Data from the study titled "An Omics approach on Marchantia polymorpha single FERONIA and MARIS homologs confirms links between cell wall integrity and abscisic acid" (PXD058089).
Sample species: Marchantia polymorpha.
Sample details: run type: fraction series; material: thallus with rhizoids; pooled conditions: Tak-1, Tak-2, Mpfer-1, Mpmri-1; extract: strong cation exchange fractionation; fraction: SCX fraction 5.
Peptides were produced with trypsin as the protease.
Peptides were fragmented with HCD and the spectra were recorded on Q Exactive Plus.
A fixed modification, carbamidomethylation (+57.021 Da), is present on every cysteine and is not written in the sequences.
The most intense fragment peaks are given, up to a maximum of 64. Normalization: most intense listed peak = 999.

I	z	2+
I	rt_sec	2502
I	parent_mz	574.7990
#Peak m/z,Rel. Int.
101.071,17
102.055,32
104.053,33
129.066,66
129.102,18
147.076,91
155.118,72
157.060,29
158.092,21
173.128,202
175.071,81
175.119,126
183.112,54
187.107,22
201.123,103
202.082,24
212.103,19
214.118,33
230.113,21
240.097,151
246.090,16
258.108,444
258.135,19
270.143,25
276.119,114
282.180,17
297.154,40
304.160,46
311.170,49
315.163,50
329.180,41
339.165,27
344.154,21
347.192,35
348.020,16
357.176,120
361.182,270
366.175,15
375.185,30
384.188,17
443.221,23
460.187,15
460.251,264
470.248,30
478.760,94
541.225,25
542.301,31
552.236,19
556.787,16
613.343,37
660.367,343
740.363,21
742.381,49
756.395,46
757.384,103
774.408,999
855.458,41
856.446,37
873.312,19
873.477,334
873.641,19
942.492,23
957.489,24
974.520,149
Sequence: SSTVNSLVGER
Match confidence: 99%
Elemental formula: C46H81N15O19; Calculated monoisotopic mass: 1147.5833 Da; Share of listed intensity explained: 81%; Cleavages seen: 8 of 10; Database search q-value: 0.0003
Marked peaks: 175.12 y1, 304.16 y2, 361.18 y3, 460.25 y4, 660.37 y6, 774.41 y7, 873.48 y8, 974.52 y9, 175.07 b2, 276.12 b3, 375.19 b4, 158.09 y1-NH3, 344.15 y3-NH3, 443.22 y4-NH3, 756.40 y7-H2O, 757.38 y7-NH3, 856.45 y8-NH3, 957.49 y9-NH3, 478.76 y9-H2O 2+, 157.06 b2-H2O, 258.11 b3-H2O, 357.18 b4-H2O, 147.08 a2, 347.19 a4, 173.13 internal TV-CO, 183.11 internal TV-H2O, 201.12 internal TV, 202.08 internal NS, 214.12 internal VN, 297.15 internal TVN-H2O, 315.16 internal TVN, 102.06 immonium E